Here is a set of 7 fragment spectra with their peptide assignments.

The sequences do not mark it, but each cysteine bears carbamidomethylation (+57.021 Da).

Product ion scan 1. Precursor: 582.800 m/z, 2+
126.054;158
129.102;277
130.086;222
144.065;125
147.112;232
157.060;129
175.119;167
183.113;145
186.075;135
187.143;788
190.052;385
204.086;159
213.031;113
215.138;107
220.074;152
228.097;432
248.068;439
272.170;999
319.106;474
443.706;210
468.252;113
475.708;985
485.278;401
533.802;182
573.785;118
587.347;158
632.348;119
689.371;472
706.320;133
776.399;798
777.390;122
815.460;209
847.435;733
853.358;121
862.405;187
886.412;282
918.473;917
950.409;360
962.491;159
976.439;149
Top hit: TTM(ox)DLAQLQK 0.90
Annotated peaks: y1-H2O 129.10; y1 147.11; y1-NH3 130.09; y7 815.46; y8 962.49; y5 587.35; precursor-H2O++ 573.79

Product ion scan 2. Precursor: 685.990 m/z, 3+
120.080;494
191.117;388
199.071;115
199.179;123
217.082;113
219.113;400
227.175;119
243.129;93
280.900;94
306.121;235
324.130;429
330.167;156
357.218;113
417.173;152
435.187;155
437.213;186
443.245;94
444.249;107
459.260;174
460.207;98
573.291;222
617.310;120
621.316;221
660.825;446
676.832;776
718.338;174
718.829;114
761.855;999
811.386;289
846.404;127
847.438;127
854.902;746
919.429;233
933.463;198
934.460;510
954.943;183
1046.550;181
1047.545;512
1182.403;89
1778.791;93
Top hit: FAESVSDSSNDSTTIRPSR 0.99
Annotated peaks: y14++ 761.86; y16++ 854.90; F immonium 120.08; y12++ 660.83; b2 219.11; a2 191.12; y15++ 811.39; y17++ 919.43; y18++ 954.94; y13++ 718.34; y8++ 459.26; b4 435.19; b4-H2O 417.17; y11++ 617.31; int. ES-H2O 199.07; int. ES 217.08

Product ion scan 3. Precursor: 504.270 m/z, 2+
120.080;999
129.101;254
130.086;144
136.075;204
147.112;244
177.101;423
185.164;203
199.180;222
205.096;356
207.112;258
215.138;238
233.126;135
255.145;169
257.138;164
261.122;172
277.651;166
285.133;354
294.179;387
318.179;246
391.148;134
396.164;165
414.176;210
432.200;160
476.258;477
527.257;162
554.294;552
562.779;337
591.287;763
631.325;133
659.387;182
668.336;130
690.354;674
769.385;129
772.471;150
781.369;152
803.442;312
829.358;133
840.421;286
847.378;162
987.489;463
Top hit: GFLVDGFPR 0.99
Annotated peaks: F immonium 120.08; y5 591.29; y6 690.35; y4 476.26; a2 177.10; b2 205.10; y7 803.44; b3 318.18; y2-NH3 255.15

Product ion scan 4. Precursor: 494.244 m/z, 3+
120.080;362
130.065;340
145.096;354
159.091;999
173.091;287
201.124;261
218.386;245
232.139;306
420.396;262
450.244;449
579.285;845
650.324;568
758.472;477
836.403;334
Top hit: TASSGLQWAEAFGR 0.90
Annotated peaks: W immonium 159.09; y5 579.29; y6 650.32; y4 450.24; F immonium 120.08; a2 145.10; y7 836.40; y2 232.14; b2 173.09

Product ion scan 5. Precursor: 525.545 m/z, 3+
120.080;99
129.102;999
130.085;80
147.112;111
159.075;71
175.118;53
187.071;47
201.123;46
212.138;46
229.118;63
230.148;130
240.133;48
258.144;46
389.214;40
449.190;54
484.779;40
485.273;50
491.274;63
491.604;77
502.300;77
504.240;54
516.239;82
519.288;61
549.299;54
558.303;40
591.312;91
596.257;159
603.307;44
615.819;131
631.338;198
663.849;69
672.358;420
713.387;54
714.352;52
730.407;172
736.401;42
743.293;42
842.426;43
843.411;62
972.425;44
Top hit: TGEEGEQTM(ox)FCNR 0.90
Annotated peaks: y4 596.26; F immonium 120.08; b2 159.08; y3 449.19; y1 175.12; y5 743.29

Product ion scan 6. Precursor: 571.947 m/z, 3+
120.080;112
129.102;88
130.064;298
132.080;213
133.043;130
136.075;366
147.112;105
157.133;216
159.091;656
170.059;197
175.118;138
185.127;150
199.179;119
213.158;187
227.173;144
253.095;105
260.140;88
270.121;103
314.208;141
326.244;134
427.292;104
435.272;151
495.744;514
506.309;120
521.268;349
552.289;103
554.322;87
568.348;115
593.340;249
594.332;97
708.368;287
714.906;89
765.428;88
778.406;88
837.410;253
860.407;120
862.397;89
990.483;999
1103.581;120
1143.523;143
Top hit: ALAQGLYCEDSALFR 0.99
Annotated peaks: Y immonium 136.08; y6 708.37; y7 837.41; y5 593.34; a2 157.13; y3 435.27; b2 185.13; y1 175.12; C(cam) immonium 133.04; y4 506.31; F immonium 120.08

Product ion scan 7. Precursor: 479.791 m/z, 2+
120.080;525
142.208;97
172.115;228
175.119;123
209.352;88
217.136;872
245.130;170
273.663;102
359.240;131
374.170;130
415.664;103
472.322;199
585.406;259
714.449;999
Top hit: MIEILALR 0.99
Annotated peaks: y6 714.45; a2 217.14; y5 585.41; y4 472.32; b2 245.13; y3 359.24; b3 374.17; y1 175.12

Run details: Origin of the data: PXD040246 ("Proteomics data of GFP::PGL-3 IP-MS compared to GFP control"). The sample material stems from Caenorhabditis elegans. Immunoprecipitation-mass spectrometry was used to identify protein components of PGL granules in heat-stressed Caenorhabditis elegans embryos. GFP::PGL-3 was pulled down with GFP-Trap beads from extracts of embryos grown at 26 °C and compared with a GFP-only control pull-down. The sample: material: embryos; treatment: heat stress (26 °C); extract: GFP-Trap immunoprecipitation. Digestion protease: trypsin. Precursors were fragmented using HCD; instrument: Orbitrap Exploris 480.